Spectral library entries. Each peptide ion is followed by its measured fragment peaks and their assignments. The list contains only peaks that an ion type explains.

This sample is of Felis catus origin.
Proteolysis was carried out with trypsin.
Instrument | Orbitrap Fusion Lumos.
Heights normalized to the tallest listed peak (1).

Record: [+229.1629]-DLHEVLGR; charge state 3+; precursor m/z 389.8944
102.055 : 0.06 imm. E
110.071 : 1.00 imm. H
112.086 : 0.06 imm. R-NH3
158.092 : 0.13 y1-NH3
175.118 : 0.21 y1
230.169 : 0.45 tag ion
232.139 : 0.16 y2
251.149 : 0.09 int(LH)
298.173 : 0.16 b3++
328.198 : 0.09 y3-NH3
345.196 : 0.72 b1
345.224 : 0.21 y3
362.694 : 0.16 b4++
430.285 : 0.27 a2
444.292 : 0.34 y4
458.280 : 0.95 b2
555.321 : 0.07 y5-H2O
567.342 : 0.06 a3
573.334 : 0.37 y5
595.338 : 0.09 b3
Conf.: firm

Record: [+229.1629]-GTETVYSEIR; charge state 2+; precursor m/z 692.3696
136.075 : 0.21 imm. Y
158.092 : 0.10 y1-NH3
175.118 : 0.53 y1
217.081 : 0.08 int(SE)
230.169 : 0.46 tag ion
271.175 : 0.19 y2-NH3
287.191 : 0.13 b1
288.202 : 1.00 y2
360.242 : 0.06 a2
517.280 : 0.24 b3
600.316 : 0.07 b4-H2O
618.327 : 0.47 b4
667.338 : 0.11 y5
683.362 : 0.27 parent-H2O++
689.401 : 0.17 a5
717.395 : 0.64 b5
852.464 : 0.06 a6
867.452 : 0.23 y7
880.457 : 0.29 b6
949.480 : 0.15 b7-H2O
967.490 : 0.33 b7
996.499 : 0.08 y8
1068.536 : 0.11 a8
1078.523 : 0.19 b8-H2O
1096.530 : 0.79 b8
Conf.: firm

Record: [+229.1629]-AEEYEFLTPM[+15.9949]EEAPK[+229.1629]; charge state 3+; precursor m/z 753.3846
120.080 : 0.26 imm. F
230.170 : 0.43 tag ion
245.095 : 0.19 int(PM[+15.9949])
376.275 : 0.28 y1
473.327 : 1.00 y2
523.772 : 0.19 y7++
544.364 : 0.29 y3
559.291 : 0.22 b3
673.406 : 0.11 y4
722.352 : 0.14 b4
802.449 : 0.21 y5
823.405 : 0.10 a5
851.396 : 0.71 b5
885.487 : 0.11 y6-CH4SO
970.469 : 0.09 y14-H2O++
982.538 : 0.25 y7-CH4SO
998.463 : 0.66 b6
1046.535 : 0.10 y7
1111.548 : 0.21 b7
1194.578 : 0.09 b8-H2O
1212.604 : 0.10 b8
Conf.: firm